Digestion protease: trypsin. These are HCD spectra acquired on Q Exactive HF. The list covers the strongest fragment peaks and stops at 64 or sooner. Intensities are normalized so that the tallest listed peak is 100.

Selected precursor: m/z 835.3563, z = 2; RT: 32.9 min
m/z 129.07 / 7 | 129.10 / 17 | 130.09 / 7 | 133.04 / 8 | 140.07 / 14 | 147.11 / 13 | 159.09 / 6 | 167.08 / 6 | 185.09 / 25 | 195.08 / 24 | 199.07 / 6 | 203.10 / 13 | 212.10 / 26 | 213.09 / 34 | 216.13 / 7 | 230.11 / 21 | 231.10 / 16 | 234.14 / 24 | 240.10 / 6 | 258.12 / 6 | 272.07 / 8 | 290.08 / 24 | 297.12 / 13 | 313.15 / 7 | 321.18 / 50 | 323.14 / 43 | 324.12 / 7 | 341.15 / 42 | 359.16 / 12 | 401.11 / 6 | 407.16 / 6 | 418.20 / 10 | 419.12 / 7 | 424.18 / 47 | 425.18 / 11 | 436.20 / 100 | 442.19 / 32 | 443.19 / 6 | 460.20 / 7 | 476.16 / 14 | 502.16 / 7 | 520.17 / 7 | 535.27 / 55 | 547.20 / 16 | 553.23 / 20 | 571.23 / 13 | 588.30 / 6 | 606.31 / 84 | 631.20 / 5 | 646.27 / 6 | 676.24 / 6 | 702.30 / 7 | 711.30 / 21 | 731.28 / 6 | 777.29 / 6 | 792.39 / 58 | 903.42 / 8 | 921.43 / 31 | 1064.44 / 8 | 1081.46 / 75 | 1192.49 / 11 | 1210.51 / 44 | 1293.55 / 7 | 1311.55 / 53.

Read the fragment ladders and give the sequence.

For the precursor at m/z 835.3563 in charge state 2+, the neutral mass is 1668.698 Da.

The y series goes from the C-terminus, and its starting value is water plus a proton (19.018):
y1 147.11: +128.09 = K
y2 234.14: +87.03 = S
y3 321.18: +87.04 = S
y4 436.20: +115.02 = D
y5 535.27: +99.07 = V
y6 606.31: +71.04 = A
y7 792.39: +186.08 = W
y8 921.43: +129.04 = E
y9 1081.46: +160.03 = C(+57.02)
y10 1210.51: +129.05 = E
y11 1311.55: +101.04 = T
What remains between the final y ion and the whole peptide (MH+)? 358.16 = an open gap

b ladder, read from the N-terminal end, beginning with a proton (1.007):
b2 231.10: +230.09 = a gap (could be E + T, or M + V, in either order)
b3 359.16: +128.06 = Q
b4 460.20: +101.04 = T

Together the steps give [gap 230.09]QTEC[Carbamidomethyl]EWAVDSSK, with each open stretch written as its mass.

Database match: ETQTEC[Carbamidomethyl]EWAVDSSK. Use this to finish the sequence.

230.09: ET, 230.090 by calculation
The whole peptide comes to 1668.694 Da, against 1668.698 measured.

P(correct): 99%
Ion assignments: {"y4+": 436.20, "y6+": 606.31, "y9+": 1081.46, "y7+": 792.39, "y5+": 535.27, "y11+": 1311.55, "y3+": 321.18, "y10+": 1210.51, "b3-H2O+": 341.15, "b2-H2O+": 213.09, "b4-H2O+": 442.19, "y8+": 921.43, "int. TQ-H2O": 212.10, "int. EC[Carbamidomethyl]": 290.08, "y2+": 234.14, "y12-H2O++": 711.30, "int. TQ": 230.11, "y1-H2O+": 129.10, "int. C[Carbamidomethyl]EWA": 547.20, "b2+": 231.10, "int. C[Carbamidomethyl]EW": 476.16, "y1+": 147.11, "a2+": 203.10, "b5-H2O+": 571.23, "b3+": 359.16, "y10-H2O+": 1192.49, "y4-H2O+": 418.20, "y8-H2O+": 903.42, "y9-NH3+": 1064.44, "C(cam) immonium": 133.04, "int. EC[Carbamidomethyl]-H2O": 272.07, "int. EC[Carbamidomethyl]E": 419.12, "y1-NH3+": 130.09, "b4+": 460.20, "y11-H2O+": 1293.55, "int. TEC[Carbamidomethyl]E": 520.17, "y2-H2O+": 216.13, "y6-H2O+": 588.30, "int. WA": 258.12, "int. EC[Carbamidomethyl]E-H2O": 401.11, "W immonium": 159.09}